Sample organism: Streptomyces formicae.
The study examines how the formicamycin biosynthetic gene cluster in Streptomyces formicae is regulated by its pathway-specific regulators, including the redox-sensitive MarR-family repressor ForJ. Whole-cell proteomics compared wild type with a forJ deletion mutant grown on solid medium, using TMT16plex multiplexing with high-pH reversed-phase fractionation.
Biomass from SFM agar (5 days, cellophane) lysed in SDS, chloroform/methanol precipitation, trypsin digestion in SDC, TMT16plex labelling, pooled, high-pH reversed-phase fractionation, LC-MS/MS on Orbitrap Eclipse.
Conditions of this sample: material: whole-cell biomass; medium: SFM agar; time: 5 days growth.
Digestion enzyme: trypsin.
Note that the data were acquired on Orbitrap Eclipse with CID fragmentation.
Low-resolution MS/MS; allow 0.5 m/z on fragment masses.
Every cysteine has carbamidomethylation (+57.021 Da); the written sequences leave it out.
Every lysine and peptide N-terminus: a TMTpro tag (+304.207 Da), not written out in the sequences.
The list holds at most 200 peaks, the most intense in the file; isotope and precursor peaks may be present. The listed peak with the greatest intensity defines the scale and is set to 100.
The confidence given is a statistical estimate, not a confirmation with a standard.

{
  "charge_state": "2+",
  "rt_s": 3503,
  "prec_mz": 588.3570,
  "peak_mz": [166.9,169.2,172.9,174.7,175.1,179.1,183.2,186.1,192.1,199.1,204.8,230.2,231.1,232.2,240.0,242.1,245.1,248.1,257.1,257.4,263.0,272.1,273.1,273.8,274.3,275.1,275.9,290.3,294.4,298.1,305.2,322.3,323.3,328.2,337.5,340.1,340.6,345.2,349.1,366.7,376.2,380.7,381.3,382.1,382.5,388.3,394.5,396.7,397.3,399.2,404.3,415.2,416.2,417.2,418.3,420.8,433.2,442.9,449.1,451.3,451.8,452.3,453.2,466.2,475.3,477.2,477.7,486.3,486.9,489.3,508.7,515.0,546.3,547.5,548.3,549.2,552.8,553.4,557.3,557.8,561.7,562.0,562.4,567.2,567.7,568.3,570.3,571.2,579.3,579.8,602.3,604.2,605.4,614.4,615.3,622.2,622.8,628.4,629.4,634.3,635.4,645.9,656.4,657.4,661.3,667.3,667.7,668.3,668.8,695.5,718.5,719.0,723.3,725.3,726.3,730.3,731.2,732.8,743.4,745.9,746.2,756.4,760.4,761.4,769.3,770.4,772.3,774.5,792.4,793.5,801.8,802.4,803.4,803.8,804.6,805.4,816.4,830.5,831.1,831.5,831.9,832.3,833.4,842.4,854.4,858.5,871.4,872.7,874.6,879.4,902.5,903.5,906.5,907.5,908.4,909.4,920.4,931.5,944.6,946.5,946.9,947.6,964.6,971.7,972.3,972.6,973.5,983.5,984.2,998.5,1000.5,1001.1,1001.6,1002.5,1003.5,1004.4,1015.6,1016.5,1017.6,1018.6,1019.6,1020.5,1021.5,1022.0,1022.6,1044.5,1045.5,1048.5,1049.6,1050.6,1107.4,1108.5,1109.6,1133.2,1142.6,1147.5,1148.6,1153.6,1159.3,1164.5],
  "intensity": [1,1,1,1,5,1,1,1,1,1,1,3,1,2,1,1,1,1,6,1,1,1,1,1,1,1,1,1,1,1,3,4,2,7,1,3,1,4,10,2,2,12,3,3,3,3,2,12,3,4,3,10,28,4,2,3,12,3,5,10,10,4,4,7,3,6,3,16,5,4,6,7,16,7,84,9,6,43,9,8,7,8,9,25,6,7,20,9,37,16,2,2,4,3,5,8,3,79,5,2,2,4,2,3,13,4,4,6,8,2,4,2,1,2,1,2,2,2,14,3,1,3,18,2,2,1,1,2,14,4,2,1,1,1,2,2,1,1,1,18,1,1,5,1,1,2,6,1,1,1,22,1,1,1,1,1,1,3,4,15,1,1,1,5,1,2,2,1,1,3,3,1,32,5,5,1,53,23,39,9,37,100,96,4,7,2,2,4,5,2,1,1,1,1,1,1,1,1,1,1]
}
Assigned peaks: 175.1 y1; 345.2 y3; 416.2 y4; 628.4 y6; 743.4 y7; 433.2 b1; 548.3 b2; 661.3 b3; 760.4 b4; 831.5 b5; 902.5 b6; 1001.6 b7; 328.2 y3-NH3; 399.2 y4-NH3; 579.3 precursor-H2O++; 417.2 y4 M+1; 549.2 b2 M+1; 629.4 y6 M+1; 761.4 b4 M+1; 903.5 b6 M+1; 1002.5 b7 M+1
Peptide call: QDLVAAVR
Estimated probability: 0.99
Calculated monoisotopic mass: 1174.6995 Da
Error: -0.0 ppm
Explained intensity: 29%
Backbone bonds with an ion: 7 of 7
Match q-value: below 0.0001
Observed mass: 1174.699 Da